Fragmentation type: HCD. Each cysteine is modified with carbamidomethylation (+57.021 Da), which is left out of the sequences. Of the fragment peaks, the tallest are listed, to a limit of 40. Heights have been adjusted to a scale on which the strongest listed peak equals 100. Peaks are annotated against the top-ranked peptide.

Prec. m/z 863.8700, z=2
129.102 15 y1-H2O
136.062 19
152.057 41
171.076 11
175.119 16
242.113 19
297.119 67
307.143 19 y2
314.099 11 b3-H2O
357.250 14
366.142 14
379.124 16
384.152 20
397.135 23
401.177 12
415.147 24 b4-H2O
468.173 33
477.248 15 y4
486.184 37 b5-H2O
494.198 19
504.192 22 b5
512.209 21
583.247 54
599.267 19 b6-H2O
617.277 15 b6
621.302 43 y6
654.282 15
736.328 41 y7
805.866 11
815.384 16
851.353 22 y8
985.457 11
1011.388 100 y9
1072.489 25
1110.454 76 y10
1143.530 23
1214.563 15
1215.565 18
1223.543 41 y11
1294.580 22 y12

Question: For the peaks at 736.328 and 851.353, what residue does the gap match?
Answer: Between the peaks lies a gap of 115.025, matching aspartate (D), for which the residue mass is 115.027.

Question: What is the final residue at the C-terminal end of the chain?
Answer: It is lysine (K).

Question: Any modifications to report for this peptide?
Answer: Yes, modified as follows: deamidation on N10.

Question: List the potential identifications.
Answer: EDSTALVCDN(+0.98)GSGLCK [0.99]